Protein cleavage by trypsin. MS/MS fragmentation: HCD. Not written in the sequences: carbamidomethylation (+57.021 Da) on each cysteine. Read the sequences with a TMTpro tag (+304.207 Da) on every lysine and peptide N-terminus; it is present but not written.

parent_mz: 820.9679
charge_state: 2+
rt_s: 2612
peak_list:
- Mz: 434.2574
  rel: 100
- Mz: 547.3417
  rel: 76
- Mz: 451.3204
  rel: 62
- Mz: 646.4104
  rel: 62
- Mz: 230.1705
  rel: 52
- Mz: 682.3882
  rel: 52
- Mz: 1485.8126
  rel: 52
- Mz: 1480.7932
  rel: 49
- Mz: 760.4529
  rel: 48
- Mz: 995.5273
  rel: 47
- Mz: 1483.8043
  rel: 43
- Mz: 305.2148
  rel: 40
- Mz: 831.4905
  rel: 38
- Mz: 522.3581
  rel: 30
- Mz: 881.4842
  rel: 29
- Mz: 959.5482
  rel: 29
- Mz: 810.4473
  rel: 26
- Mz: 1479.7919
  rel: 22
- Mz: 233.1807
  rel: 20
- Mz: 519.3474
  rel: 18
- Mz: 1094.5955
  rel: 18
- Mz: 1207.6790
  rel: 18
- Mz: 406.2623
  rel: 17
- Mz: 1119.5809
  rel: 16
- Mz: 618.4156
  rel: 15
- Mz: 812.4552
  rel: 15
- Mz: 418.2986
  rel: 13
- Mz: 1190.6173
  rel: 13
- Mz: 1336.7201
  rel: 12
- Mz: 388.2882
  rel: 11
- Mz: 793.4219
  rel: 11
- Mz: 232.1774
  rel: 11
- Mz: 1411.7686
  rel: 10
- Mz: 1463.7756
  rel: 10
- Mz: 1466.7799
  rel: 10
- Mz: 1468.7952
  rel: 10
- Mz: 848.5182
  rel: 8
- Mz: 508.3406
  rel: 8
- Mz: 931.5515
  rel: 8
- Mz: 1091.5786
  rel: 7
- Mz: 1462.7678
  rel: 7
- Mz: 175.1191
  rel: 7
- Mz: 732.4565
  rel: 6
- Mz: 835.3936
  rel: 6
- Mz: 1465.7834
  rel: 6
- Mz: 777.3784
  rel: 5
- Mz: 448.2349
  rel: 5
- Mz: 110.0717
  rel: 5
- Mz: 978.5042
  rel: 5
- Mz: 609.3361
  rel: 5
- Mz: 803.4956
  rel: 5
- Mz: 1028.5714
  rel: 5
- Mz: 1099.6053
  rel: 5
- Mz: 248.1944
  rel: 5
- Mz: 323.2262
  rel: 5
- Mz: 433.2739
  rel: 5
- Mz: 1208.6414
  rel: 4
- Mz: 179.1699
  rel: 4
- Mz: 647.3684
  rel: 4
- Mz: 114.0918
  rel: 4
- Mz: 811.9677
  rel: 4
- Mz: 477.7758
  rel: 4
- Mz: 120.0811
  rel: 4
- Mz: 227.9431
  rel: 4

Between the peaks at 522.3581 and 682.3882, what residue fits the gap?
The gap amounts to 160.0301; the matching residue is cysteine (C) with carbamidomethylation at residue mass 160.0306.

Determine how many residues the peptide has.
The peptide is 9 residues long.

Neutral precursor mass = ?
Subtract 1.00728 from the m/z and multiply the result by 2: 1639.921 Da.

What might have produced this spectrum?
1) ELVNAQCAK - confident

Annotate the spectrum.
451.3204 y1+; 522.3581 y2+; 682.3882 y3+; 810.4473 y4+; 881.4842 y5+; 995.5273 y6+; 1094.5955 y7+; 1207.6790 y8+; 434.2574 b1+; 547.3417 b2+; 646.4104 b3+; 760.4529 b4+; 831.4905 b5+; 959.5482 b6+; 1119.5809 b7+; 1190.6173 b8+; 793.4219 y4-NH3+; 978.5042 y6-NH3+; 406.2623 a1+; 519.3474 a2+; 618.4156 a3+; 732.4565 a4+; 803.4956 a5+; 931.5515 a6+; 1091.5786 a7+; 811.9677 precursor-H2O++; 812.4552 precursor-NH3++; 305.2148 tag ion

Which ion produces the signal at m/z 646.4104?
m/z 646.4104, ion b3+, the first 3 residues (ELV), charge 1+.